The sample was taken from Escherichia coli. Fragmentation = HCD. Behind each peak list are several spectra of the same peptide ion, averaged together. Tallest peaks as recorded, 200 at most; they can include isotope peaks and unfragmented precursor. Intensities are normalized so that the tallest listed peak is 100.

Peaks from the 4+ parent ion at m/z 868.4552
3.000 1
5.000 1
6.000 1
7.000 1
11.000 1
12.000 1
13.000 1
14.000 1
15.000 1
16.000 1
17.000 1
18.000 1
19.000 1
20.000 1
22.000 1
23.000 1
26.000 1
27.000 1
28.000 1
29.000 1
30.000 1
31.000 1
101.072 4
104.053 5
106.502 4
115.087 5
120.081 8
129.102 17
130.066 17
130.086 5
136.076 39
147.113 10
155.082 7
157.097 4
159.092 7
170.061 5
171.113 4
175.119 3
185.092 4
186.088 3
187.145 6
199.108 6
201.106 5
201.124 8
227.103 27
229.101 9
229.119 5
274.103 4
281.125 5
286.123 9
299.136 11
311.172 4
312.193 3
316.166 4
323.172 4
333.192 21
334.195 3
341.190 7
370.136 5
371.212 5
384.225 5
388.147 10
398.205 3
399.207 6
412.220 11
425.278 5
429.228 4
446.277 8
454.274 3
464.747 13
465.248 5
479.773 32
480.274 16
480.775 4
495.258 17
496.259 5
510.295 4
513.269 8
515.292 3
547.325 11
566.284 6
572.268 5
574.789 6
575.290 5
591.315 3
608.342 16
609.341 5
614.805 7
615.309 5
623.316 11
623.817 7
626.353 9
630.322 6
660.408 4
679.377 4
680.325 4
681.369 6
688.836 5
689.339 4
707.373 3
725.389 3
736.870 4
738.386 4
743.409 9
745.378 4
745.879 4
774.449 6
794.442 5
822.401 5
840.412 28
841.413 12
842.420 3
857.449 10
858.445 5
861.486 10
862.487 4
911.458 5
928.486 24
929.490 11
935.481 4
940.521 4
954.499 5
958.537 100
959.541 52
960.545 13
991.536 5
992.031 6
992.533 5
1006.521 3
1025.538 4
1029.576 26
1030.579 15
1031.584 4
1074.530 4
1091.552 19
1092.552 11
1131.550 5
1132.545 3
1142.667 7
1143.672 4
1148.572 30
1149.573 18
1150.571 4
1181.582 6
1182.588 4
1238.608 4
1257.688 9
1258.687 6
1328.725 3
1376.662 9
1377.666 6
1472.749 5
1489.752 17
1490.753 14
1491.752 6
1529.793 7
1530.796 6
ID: KASQNTLNAYGPMLPELLGGSADLAPSNLTIWK (secure, 99%)
Mods: none; Monoisotopic mass: 3469.7915 Da; Bond coverage: 22 of 32; Source protein: Transketolase 2 (tktB, P33570); Taxon: Escherichia coli
Interpreted peaks:
| m/z | ion |
|---|---|
| 958.537 | y8 |
| 959.541 | y8 isotope |
| 136.076 | imm Y |
| 479.773 | y8(2+) |
| 1148.572 | b11 |
| 227.103 | internal-PE |
| 1029.576 | y9 |
| 928.486 | b9 |
| 333.192 | y2 |
| 1091.552 | b10 |
| 1149.573 | b11 isotope |
| 1489.752 | b14 |
| 129.102 | y1-H2O |
| 480.274 | y8(2+) isotope |
| 1030.579 | y9 isotope |
| 1490.753 | b14 isotope |
| 960.545 | y8 2nd isotope |
| 464.747 | b9(2+) |
| 623.316 | b12(2+) |
| 547.325 | y4 |
| 412.220 | internal-PSNL |
| 1092.552 | b10 isotope |
| 299.136 | internal-PSN |
| 929.490 | b9 isotope |
| 857.449 | b8 |
| 861.486 | y7 |
| 147.113 | y1 |
| 626.353 | internal-PSNLTI |
| 286.123 | internal-GPM |
| 229.101 | internal-PM |
| 1376.662 | b13 |
| 743.409 | b7 |
| 1257.688 | y11 |
| 201.124 | internal-DL-CO |
| 513.269 | internal-PSNLT |
| 446.277 | y3 |
| 155.082 | internal-GP |
| 159.092 | imm W |
| 614.805 | b12-NH3(2+) |
| 1142.667 | y10 |
| 1529.793 | y15 |
| 623.817 | b12(2+) isotope |
| 574.789 | b11(2+) |
| 992.031 | y19(2+) isotope |
| 1377.666 | b13 isotope |
| 774.449 | y6 |
| 1491.752 | b14 2nd isotope |
| 1258.687 | y11 isotope |
| 630.322 | b6 |
| 681.369 | internal-PMLPEL |
| 399.207 | internal-GPML |
| 199.108 | internal-PE-CO |
| 1530.796 | y15 isotope |
| 858.445 | b8 isotope |
| 911.458 | b9-NH3 |
| 104.053 | imm M |
| 991.536 | y19(2+) |
| 465.248 | b9(2+) isotope |
| 201.106 | internal-PM-CO |
| 615.309 | b12-NH3(2+) isotope |
| 1131.550 | b11-NH3 |
| 992.533 | y19(2+) 2nd isotope |
| 688.836 | b13(2+) |
| 281.125 | internal-PSN-H2O |
| 575.290 | b11(2+) isotope |
| 229.119 | internal-DL |
| 130.086 | y1-NH3 |
| 316.166 | y2-NH3 |
| 862.487 | y7 isotope |
| 745.378 | b14(2+) |
| 1150.571 | b11 2nd isotope |
| 680.325 | b13-NH3(2+) |
| 1143.672 | y10 isotope |
| 185.092 | internal-PS |
| 1074.530 | b10-NH3 |
| 274.103 | internal-SAD |
| 157.097 | internal-PS-CO |
| 660.408 | y5 |
| 101.072 | imm Q |
| 171.113 | internal-LG |
| 510.295 | internal-PELLG |
| 689.339 | b13(2+) isotope |
| 940.521 | y8-H2O |
| 429.228 | b8(2+) |
| 480.775 | y8(2+) 2nd isotope |
| 745.879 | b14(2+) isotope |
| 1031.584 | y9 2nd isotope |
| 1328.725 | y12 |
| 1132.545 | b11-NH3 isotope |
| 725.389 | b7-H2O |
| 334.195 | y2 isotope |
| 515.292 | y9(2+) |
| 398.205 | b4-NH3 |
| 186.088 | internal-NA |